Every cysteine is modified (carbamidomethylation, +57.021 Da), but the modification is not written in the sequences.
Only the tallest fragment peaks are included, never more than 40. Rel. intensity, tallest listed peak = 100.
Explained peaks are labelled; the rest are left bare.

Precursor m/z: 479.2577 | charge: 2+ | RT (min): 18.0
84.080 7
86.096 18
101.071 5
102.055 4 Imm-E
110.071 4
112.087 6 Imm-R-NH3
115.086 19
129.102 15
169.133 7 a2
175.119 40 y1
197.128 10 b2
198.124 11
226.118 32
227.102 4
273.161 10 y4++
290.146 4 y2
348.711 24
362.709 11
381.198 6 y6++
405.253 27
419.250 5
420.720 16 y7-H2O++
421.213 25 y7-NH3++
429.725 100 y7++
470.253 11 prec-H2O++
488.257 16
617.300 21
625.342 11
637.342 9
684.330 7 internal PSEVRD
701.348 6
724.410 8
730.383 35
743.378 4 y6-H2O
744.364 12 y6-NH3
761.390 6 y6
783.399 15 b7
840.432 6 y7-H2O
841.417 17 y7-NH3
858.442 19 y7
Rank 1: VPSEVRDR
ID confidence: very high
Modifications: none | Molecular formula: C39H68N14O14 | Theoretical neutral mass: 956.5039 Da | Error: -3.2 ppm | Matched intensity: 53% | Bond coverage: 5 of 7 | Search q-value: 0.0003 | Protein match: Transcription termination factor Rho (rho, A0A3R7XWG2) | Position in protein: 385-392 | Species: Prevotella intermedia | Measured neutral mass: 956.501 Da | Residues the ladder does not order: S3-E4, V5-R6

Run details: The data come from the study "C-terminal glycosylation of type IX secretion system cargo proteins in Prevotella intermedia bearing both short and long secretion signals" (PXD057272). The sample was prepared from Prevotella intermedia ATCC 25611 = DSM 20706. Recorded for this sample: strain: ATCC 25611; medium: brain-heart infusion and tryptic soy broth with hemin, vitamin K and cysteine; time: 24 h growth. The digestion used trypsin. MS instrument: Orbitrap Fusion Lumos.